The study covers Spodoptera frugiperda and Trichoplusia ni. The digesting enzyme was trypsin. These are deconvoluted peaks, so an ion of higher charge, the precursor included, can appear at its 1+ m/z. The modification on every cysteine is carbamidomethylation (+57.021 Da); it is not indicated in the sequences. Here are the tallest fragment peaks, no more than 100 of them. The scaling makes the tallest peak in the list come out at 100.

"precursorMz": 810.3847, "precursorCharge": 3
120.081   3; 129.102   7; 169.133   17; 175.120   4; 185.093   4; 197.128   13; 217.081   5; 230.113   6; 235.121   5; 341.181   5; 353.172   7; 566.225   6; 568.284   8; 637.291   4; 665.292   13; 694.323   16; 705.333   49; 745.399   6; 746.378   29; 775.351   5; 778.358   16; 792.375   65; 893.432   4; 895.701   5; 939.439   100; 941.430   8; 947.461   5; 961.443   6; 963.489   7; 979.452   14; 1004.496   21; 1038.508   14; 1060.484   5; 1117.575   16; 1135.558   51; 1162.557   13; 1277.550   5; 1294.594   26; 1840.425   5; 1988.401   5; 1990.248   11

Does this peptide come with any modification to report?
No.

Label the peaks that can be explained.
175.120 y1
705.333 y6
353.172 y6 2+
792.375 y7
939.439 y8
1038.508 y9
1135.558 y10
568.284 y10 2+
217.081 b2
566.225 b5
665.292 b6
979.452 b9
1294.594 b12
961.443 b9-H2O
169.133 internal PV-CO
185.093 internal SP
197.128 internal PV
235.121 internal PH
120.081 imm(F)

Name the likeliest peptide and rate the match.
SEDPHVLNSVTDPVFSPSCSVR
How sure: confident, 99%

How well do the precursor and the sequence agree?
The mass error is -0.3 ppm, as the calculated m/z is 810.3849.

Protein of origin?
CREB3 regulatory factor-like (LOC113498297, A0A7E5W0F1, Trichoplusia ni), residues 348 to 369.

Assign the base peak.
The m/z 939.439 peak is y8, meaning the last 8 residues (FSPSCSVR), charge 1+.